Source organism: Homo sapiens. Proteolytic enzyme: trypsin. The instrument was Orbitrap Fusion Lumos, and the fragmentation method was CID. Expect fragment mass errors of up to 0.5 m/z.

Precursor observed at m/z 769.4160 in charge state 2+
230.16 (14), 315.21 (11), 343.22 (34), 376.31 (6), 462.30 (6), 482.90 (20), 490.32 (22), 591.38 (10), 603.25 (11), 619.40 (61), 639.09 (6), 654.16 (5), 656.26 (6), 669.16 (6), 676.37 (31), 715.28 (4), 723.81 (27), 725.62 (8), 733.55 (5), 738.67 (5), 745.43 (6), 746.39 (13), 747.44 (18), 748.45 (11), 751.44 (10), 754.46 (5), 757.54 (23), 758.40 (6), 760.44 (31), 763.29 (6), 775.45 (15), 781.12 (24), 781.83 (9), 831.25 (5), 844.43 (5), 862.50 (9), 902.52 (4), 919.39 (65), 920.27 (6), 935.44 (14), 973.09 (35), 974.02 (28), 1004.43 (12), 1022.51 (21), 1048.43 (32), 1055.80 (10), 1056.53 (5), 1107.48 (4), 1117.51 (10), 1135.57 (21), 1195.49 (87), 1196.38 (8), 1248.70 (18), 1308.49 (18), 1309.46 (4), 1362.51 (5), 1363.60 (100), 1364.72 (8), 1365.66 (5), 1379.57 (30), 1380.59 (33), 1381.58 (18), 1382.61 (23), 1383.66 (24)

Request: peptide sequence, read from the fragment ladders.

For precursor m/z 769.4160 and charge 2+: neutral mass 1536.817 Da.

y ladder as read from the C-terminus, with water plus a proton (19.018) as the base:
y(n) 603.25: +584.23 = an unread stretch
y(n) 763.29: +160.04 = C(+57.02)
y(n) 862.50: +99.21 = V
y(n) 919.39: +56.89 = G
y(n) 1048.43: +129.04 = E
y(n) 1195.49: +147.06 = F
Interval from the last y ion to the full peptide (MH+): 342.33 = L/I with the terminal +229.16

Starting from a proton (1.007), the b series reads from the N-terminus:
b1 343.22: +342.21 = L/I with the terminal +229.16
b2 490.32: +147.10 = F
b3 619.40: +129.08 = E
b4 676.37: +56.97 = G
b5 775.45: +99.08 = V
b6 935.44: +159.99 = C(+57.02)
b7 1022.51: +87.07 = S
b8 1135.57: +113.06 = L/I
b9 1248.70: +113.13 = L/I
b10 1363.60: +114.90 = D
What is left from the last b ion to MH+ less water: 156.21 = R

The peptide matched here is [TMT6plex]-LFEGVC[Carbamidomethyl]SLLDR; its mass is calculated as 1536.817 Da. Caveat: nothing in these steps tells L from I.

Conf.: very strong, 99%
Peak annotations: 315.21 = a1 | 343.22 = b1 | 462.30 = a2 | 490.32 = b2 | 591.38 = a3 | 603.25 = y5 | 619.40 = b3 | 676.37 = b4 | 745.43 = y6-H2O | 746.39 = y6-NH3 | 747.44 = a5 | 760.44 = prec-H2O 2+ | 763.29 = y6 | 775.45 = b5 | 844.43 = y7-H2O | 862.50 = y7 | 902.52 = y8-NH3 | 919.39 = y8 | 920.27 = y8 iso1 | 935.44 = b6 | 1004.43 = b7-H2O | 1022.51 = b7 | 1048.43 = y9 | 1107.48 = a8 | 1117.51 = b8-H2O | 1135.57 = b8 | 1195.49 = y10 | 1196.38 = y10 iso1 | 1248.70 = b9 | 1363.60 = b10 | 1364.72 = b10 iso1